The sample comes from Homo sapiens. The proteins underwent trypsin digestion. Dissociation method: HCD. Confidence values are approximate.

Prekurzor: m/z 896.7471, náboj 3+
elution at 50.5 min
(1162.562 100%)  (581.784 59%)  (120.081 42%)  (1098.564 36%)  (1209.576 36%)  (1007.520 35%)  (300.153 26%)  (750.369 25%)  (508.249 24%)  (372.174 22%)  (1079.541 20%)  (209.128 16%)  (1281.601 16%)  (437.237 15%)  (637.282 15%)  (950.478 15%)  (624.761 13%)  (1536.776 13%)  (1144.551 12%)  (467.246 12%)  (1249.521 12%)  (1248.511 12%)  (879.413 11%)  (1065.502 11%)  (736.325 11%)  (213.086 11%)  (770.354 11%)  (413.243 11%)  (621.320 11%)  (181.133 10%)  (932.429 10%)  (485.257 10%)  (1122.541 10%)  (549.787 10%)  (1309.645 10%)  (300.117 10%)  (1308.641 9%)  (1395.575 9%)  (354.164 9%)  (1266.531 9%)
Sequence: VFQTYDPEDNGFIPDSLLEDVM[+15.9949]K [90%]
Chemical formula: C120H178N26O42S
Monoisotopic mass: 2687.2313 Da
Mass error: -4.4 ppm
Matched intensity: 56%
Cleavages seen: 7 of 22
Order taken from the database: V1-G11, F12-I13, S16-L17, D20-K23
Explained peaks:
(1162.562 100%) [y10]  (581.784 59%) [y10(2+)]  (120.081 42%) [immonium F]  (1098.564 36%) [y10-CH4SO]  (1209.576 36%) [?]  (1007.520 35%) [?]  (300.153 26%) [?]  (750.369 25%) [y6]  (508.249 24%) [y4]  (372.174 22%) [?]  (1079.541 20%) [?]  (209.128 16%) [?]  (1281.601 16%) [?]  (437.237 15%) [?]  (637.282 15%) [y5]  (950.478 15%) [y8]  (624.761 13%) [?]  (1536.776 13%) [?]  (1144.551 12%) [y10-H2O]  (467.246 12%) [?]  (1249.521 12%) [b11-NH3]  (1248.511 12%) [b11-H2O]  (879.413 11%) [?]  (1065.502 11%) [y9]  (736.325 11%) [b6-H2O]  (213.086 11%) [int(DP)]  (770.354 11%) [?]  (413.243 11%) [?]  (621.320 11%) [?]  (181.133 10%) [?]  (932.429 10%) [?]  (485.257 10%) [?]  (1122.541 10%) [?]  (549.787 10%) [y10-CH4SO(2+)]  (1309.645 10%) [?]  (300.117 10%) [int(PDS)]  (1308.641 9%) [?]  (1395.575 9%) [b12-H2O]  (354.164 9%) [?]  (1266.531 9%) [b11]